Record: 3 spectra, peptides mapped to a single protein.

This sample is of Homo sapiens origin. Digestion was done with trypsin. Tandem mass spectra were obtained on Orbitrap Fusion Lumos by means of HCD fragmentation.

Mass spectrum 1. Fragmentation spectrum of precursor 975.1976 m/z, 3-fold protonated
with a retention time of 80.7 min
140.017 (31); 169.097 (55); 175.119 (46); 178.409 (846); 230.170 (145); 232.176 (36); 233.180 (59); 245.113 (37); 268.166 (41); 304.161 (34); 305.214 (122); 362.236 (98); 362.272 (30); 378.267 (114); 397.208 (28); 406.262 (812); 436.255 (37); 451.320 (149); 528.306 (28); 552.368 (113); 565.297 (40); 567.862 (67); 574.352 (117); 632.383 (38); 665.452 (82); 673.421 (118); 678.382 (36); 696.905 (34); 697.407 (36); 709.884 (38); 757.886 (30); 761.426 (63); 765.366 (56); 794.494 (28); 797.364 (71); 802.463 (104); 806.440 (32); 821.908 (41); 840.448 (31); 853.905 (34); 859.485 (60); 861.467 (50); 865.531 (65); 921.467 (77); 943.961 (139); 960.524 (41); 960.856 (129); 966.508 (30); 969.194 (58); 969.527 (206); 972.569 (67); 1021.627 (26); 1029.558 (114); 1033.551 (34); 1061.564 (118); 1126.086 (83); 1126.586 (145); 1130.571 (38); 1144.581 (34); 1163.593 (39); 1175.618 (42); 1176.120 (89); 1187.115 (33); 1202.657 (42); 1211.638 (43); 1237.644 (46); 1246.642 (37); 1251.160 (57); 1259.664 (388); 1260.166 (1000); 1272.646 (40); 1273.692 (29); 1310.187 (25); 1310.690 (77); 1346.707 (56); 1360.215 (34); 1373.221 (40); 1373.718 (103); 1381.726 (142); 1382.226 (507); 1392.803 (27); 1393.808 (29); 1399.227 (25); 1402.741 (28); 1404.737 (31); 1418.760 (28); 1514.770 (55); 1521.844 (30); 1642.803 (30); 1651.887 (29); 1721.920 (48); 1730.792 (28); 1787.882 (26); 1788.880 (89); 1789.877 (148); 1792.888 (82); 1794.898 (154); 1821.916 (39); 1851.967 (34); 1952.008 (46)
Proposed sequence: [+304.2071]-TPAVEGLTEAEEEELRAELTK[+304.2071]
Probability correct: 0.99
Labelled peaks: y20++ isotope at 1260.166, b1 at 406.262, y20++ at 1259.664, prec-NH3+++ at 969.527, y1 at 451.320, b14 at 1789.877, y17++ isotope at 1126.586, tag ion at 305.214, y16++ at 1061.564, b4 at 673.421, b3 at 574.352, a1 at 378.267, y2 at 552.368, b5 at 802.463, y18++ isotope at 1176.120, y17++ at 1126.086, y3 at 665.452, y7++ at 567.862, b7 at 972.569, y5 at 865.531, y10++ at 761.426, b6 at 859.485, prec-H2O+++ at 969.194, y20-NH3++ at 1251.160, y12++ at 861.467, y12 at 1721.920, y14 at 1952.008, b9 at 1202.657, y18++ at 1175.618, internal PAV at 268.166, y8++ at 632.383, y9++ isotope at 697.407, y9++ at 696.905, y10 at 1521.844, b13-H2O at 1642.803, b10 at 1273.692, y9 isotope at 1393.808, b11 at 1402.741, internal PAVE at 397.208, y4 at 794.494, y9 at 1392.803, y6 at 1021.627

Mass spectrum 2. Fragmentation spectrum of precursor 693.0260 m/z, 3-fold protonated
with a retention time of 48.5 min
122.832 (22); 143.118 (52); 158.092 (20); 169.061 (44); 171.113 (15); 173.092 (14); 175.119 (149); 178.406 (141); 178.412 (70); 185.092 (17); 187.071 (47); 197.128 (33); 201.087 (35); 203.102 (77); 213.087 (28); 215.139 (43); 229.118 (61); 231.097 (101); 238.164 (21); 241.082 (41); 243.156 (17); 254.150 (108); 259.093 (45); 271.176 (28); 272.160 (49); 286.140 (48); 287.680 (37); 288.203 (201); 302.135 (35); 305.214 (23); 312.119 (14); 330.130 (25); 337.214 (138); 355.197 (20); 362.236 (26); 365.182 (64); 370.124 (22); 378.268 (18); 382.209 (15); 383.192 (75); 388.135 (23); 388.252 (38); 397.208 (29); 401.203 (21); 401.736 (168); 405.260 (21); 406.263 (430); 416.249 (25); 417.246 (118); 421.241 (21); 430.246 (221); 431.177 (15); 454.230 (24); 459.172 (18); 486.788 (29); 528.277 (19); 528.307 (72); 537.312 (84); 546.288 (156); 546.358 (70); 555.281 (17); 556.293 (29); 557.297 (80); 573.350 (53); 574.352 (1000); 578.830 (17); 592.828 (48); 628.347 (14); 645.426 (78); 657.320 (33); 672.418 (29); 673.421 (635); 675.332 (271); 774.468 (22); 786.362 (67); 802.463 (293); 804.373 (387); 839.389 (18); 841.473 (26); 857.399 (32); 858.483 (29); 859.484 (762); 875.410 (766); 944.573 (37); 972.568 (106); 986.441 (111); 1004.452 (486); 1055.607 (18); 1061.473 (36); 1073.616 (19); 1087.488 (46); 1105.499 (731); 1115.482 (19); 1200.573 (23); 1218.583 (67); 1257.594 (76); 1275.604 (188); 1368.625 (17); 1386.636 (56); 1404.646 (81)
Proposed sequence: [+304.2071]-TPAVEGLTEAEEEELR
Probability correct: 0.99
Labelled peaks: b3 at 574.352, y7 at 875.410, b6 at 859.484, y9 at 1105.499, b4 at 673.421, y8 at 1004.452, b1 at 406.263, y6 at 804.373, b5 at 802.463, y5 at 675.332, y2 at 288.203, y11 at 1275.604, y4 at 546.288, y1 at 175.119, y3 at 417.246, y8-H2O at 986.441, internal GLT-H2O at 254.150, b7 at 972.568, internal TE at 231.097, y12 at 1404.646, a4 at 645.426, internal TE-CO at 203.102, y11-H2O at 1257.594, a3 at 546.358, y10 at 1218.583, y6-H2O at 786.362, internal VE at 229.118, y12-H2O at 1386.636, internal AV-CO at 143.118, internal GLT at 272.160, internal VEG at 286.140, internal EG at 187.071, y9-H2O at 1087.488, internal EE at 259.093, internal EG-H2O at 169.061, internal LT at 215.139, internal EE-H2O at 241.082, a7 at 944.573, internal EA at 201.087, internal TEA at 302.135, y5-H2O at 657.320, internal LT-H2O at 197.128, y7-H2O at 857.399, internal PAVE at 397.208, y2-NH3 at 271.176, internal TE-H2O at 213.087, b6-H2O at 841.473, internal EAE at 330.130, internal PAVEG at 454.230, tag ion at 305.214, y10-H2O at 1200.573, internal EEE at 388.135, internal EEE-H2O at 370.124, a5 at 774.468, internal EGLT at 401.203, y1-NH3 at 158.092, b8 at 1073.616, y4-H2O at 528.277, b8-H2O at 1055.607, a1 at 378.268, internal EAEE at 459.172, internal AV at 171.113, internal TEAE at 431.177, internal EAE-H2O at 312.119, internal EA-CO at 173.092

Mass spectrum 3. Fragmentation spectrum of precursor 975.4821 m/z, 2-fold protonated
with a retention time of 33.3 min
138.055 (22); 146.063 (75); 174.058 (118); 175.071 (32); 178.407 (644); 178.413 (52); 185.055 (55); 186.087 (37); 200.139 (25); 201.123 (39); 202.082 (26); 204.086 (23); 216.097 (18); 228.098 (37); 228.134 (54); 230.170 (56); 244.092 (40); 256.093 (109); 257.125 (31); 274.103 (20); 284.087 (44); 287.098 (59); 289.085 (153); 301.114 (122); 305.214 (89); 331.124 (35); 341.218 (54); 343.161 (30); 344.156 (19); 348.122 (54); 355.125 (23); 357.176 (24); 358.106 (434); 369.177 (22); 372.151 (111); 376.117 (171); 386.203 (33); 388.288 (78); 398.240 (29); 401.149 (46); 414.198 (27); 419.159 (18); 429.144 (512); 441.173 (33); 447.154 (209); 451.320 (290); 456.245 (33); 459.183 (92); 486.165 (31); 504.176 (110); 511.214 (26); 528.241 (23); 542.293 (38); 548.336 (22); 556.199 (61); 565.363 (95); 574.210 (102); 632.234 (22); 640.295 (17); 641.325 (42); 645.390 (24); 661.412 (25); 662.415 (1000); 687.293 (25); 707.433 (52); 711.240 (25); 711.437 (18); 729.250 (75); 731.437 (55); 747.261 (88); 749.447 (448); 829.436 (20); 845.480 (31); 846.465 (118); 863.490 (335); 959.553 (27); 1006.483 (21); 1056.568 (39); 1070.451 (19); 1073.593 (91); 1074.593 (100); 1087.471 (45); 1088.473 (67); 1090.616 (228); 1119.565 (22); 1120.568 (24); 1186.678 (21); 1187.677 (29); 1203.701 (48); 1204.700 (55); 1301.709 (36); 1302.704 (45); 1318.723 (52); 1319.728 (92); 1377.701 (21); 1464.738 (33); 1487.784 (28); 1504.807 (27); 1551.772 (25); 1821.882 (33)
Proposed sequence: [+42.0106]-MDSAGQDINLNSPNK[+304.2071]
Probability correct: 0.99
Labelled peaks: y3 at 662.415, b4-H2O at 429.144, y4 at 749.447, b3-H2O at 358.106, y5 at 863.490, y1 at 451.320, y7 at 1090.616, b4 at 447.154, b3 at 376.117, b2 at 289.085, internal GQD at 301.114, b1 at 174.058, y5-NH3 at 846.465, internal AGQD at 372.151, b5 at 504.176, internal DSA-H2O at 256.093, y7-NH3 isotope at 1074.593, y2 at 565.363, y7-NH3 at 1073.593, tag ion at 305.214, b7 at 747.261, b7-H2O at 729.250, a1 at 146.063, y4-H2O at 731.437, y8 isotope at 1204.700, internal INL at 341.218, internal IN at 228.134, a3 at 348.122, y9 at 1318.723, y8 at 1203.701, b10 at 1087.471, y9-NH3 isotope at 1302.704, internal QD at 244.092, internal GQ at 186.087, y9-NH3 at 1301.709, internal DSAG at 331.124, internal DINL at 456.245, b5-H2O at 486.165, internal AGQ at 257.125, y5-H2O at 845.480, internal DIN at 343.161, y8-NH3 isotope at 1187.677, y6-NH3 at 959.553, internal GQDI at 414.198, internal NS at 202.082, internal IN-CO at 200.139, y3-NH3 at 645.390, internal QDI at 357.176, b6 at 632.234, y2-NH3 at 548.336, y8-NH3 at 1186.678, internal DSA at 274.103, b10-NH3 at 1070.451, internal SAGQ at 344.156, internal SAG at 216.097, a4 at 419.159

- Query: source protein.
  Tumor protein D54 (TPD52L2, O43399).

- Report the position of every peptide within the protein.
  MDSAGQDINLNSPNK (1-15), TPAVEGLTEAEEEELR (35-50), TPAVEGLTEAEEEELRAELTK (35-55).

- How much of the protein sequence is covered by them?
  Residues covered: 36; residues in the protein: 206; coverage: 17%.